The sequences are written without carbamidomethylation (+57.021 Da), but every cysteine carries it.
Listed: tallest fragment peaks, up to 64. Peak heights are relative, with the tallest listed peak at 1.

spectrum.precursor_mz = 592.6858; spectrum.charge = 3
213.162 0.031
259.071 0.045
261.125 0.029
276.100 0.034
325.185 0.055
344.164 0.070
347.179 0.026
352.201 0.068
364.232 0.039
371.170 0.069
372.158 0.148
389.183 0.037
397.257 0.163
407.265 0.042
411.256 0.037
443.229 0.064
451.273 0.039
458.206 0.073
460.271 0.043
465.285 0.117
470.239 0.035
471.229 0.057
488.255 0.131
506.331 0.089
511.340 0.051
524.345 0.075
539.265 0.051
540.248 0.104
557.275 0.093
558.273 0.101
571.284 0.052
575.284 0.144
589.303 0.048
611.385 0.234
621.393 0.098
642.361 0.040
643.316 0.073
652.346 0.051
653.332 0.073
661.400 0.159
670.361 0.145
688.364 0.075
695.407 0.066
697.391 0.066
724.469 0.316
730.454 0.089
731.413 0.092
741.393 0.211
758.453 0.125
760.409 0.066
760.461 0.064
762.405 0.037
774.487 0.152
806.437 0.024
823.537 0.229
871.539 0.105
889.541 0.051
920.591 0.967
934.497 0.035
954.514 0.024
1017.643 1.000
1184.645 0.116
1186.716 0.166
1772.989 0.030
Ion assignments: b2-17 (259.071) | int M[+15.9949]L (261.125) | b2 (276.100) | b3-64 (325.185) | int LHL (364.232) | b3-18 (371.170) | b3-17 (372.158) | b3 (389.183) | y3 (397.257) | int PPVL (407.265) | int PVLT (411.256) | b4-18 (470.239) | b4-17 (471.229) | b4 (488.255) | int PVLTL (524.345) | b5-18 (557.275) | b5 (575.284) | y5 (611.385) | int PPVLTL (621.393) | int PVLTLH (661.400) | b6-18 (670.361) | b6 (688.364) | b7-64 (695.407) | y6 (724.469) | b7-18 (741.393) | y7 (823.537) | y8 (920.591) | y9 (1017.643)
Putative peptide: QM[+15.9949]LVSLAPPVLTLHLK
Probability: 0.99
Modifications: oxidation on M2; Calculated monoisotopic mass: 1775.0379 Da; Matched intensity: 65%; Bond coverage: 11 of 15; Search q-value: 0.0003; From protein: Ubiquitin carboxyl-terminal hydrolase 16 (Usp16, Q99LG0); Protein positions: 684-699; Species: Mus musculus; Order not fixed by the main ion series: Q1-M2, T12-L13, H14-K16

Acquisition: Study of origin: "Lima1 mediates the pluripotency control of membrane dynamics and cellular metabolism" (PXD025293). Sample source (organism): Mus musculus. Recorded for this sample: treatment: proximity-dependent biotinylation of Lima1 interactors; extract: anti-biotin antibody enrichment of biotinylated peptides. Proteolytic enzyme: trypsin. Measurements were performed with timsTOF Pro as the instrument. Processing: isotope clusters collapsed and converted to charge 1; other peaks left as measured.